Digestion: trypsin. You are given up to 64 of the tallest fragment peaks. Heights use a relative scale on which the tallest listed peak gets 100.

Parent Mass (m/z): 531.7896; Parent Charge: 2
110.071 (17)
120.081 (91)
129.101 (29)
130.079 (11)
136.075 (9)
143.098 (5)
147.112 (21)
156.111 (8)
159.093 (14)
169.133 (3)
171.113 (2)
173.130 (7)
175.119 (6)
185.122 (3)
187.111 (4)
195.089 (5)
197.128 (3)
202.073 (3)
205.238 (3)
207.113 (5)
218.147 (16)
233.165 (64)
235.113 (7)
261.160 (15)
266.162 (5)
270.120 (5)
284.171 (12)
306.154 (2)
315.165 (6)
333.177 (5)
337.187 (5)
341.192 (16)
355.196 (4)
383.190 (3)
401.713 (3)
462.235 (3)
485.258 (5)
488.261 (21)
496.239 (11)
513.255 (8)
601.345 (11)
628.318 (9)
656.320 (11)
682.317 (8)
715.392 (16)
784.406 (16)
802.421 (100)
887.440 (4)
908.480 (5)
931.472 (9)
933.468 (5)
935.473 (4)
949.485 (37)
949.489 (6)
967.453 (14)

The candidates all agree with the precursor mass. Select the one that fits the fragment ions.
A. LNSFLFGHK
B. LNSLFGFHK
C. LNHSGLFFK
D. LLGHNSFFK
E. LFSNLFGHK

Choose E, LFSNLFGHK.

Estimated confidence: very strong, 99%
Fragment assignments:
ion	m/z
y(1)	147.11
y(2)	284.17
y(3)	341.19
y(4)	488.26
y(5)	601.35
y(6)	715.39
y(7)	802.42
y(7)^2+	401.71
y(8)	949.49
b(2)	261.16
b(4)	462.24
y(1)-18	129.10
y(2)-18	266.16
y(7)-18	784.41
y(8)-18	931.47
a(2)	233.17
internal GH	195.09
internal SNL	315.17
immonium H	110.07
immonium F	120.08